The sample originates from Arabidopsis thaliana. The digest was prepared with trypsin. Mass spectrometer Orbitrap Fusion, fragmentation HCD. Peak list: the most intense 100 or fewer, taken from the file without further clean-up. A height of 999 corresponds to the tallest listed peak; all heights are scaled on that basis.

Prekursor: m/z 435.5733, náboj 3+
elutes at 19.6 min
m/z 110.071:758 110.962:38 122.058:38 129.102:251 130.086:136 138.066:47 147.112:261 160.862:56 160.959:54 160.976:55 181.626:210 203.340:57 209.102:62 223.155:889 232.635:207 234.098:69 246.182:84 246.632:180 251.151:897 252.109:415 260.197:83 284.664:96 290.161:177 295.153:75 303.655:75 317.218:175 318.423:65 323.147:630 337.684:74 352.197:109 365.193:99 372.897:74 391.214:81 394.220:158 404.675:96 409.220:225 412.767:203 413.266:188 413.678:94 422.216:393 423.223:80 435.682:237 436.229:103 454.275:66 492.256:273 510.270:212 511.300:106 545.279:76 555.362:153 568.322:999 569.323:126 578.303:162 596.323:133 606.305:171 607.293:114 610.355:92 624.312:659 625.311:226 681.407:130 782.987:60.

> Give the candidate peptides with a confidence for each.
HITGTNIGGHAVK
Posterior probability: 99%

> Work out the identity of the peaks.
{"568.322": "y6+", "251.151": "b2+", "223.155": "a2+", "110.071": "H immonium", "624.312": "b6+", "323.147": "int GGHA", "252.109": "int GGH", "492.256": "b5-H2O+", "147.112": "y1+", "129.102": "y1-H2O+", "625.311": "b6+ 13C", "409.220": "b4+", "510.270": "b5+", "246.632": "b5-H2O++", "317.218": "y3+", "606.305": "b6-H2O+", "130.086": "y1-NH3+", "681.407": "y7+", "569.323": "y6+ 13C", "352.197": "b3+", "511.300": "y5+", "365.193": "int IGGH", "284.664": "y6++", "246.182": "y2+", "391.214": "b4-H2O+", "303.655": "b6-H2O++", "454.275": "y4+", "209.102": "int HA"}

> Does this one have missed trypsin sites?
None present.

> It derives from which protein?
Cathepsin B-like protease 2 (CATHB2, Q93VC9), residues 280 to 292 (other genes whose proteins hold it: 1).